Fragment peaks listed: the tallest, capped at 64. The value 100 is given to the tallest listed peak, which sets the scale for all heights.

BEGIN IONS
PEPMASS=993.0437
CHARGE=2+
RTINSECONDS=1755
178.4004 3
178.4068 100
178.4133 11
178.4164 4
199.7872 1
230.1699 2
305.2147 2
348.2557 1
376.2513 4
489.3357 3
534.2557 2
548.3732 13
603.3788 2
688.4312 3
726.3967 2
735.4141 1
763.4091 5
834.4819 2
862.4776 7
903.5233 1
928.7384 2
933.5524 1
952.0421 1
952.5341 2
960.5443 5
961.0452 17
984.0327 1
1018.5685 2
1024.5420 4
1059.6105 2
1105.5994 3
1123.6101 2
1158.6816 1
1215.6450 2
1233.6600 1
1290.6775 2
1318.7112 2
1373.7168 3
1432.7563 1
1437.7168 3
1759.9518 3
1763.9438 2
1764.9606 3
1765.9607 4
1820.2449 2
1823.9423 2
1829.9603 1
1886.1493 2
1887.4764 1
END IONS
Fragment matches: 305.2147 (cleaved tag), 348.2557 (a1), 376.2513 (b1), 489.3357 (b2), 548.3732 (y2), 603.3788 (b3), 688.4312 (y4-64), 735.4141 (a4), 763.4091 (b4), 834.4819 (a5), 862.4776 (b5), 903.5233 (y6-64), 960.5443 (y7-64), 961.0452 (parent-64(2+)), 984.0327 (parent-18(2+)), 1018.5685 (b7), 1024.5420 (y7), 1059.6105 (y8-64), 1105.5994 (b8), 1123.6101 (y8), 1158.6816 (y9-64), 1215.6450 (b9-18), 1233.6600 (b9), 1290.6775 (b10), 1318.7112 (y10-64), 1373.7168 (b11-64), 1432.7563 (y11-64), 1437.7168 (b11)
Sequence: [+304.2071]-ALNC[+57.0215]VVGSQGM[+15.9949]PK[+304.2071]
Probability correct: 0.99
Modifications: a TMTpro tag on the N-terminus, carbamidomethylation on C4, oxidation on M11 and a TMTpro tag on K13; Calculated mass: 1984.0731 Da; Error: -0.1 ppm; Share of listed intensity explained: 38%; Cleavages seen: 11 of 12; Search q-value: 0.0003; Protein: T-complex protein 1 subunit alpha (TCP1, P17987); Location: 215-227; Measured neutral mass: 1984.073 Da; Termini: one end was not made by the enzyme; Residues the ladder does not order: P12-K13

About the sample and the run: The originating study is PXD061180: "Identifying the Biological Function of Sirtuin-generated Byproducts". The sample analysed here came from Homo sapiens. The study asks whether O-acetyl-ADP-ribose, a byproduct of sirtuin deacetylation, and related metabolites bind proteins. HCT116 cell lysates were treated with water or each metabolite, heated over a temperature gradient, and the soluble proteome was quantified in one TMTpro multiplex using a proteome integral solubility (PISA) assay. The runs are basic reversed-phase fractions of that single multiplex. Digestion of the proteins employed trypsin. Note that the data were acquired on Orbitrap Fusion Lumos with HCD fragmentation.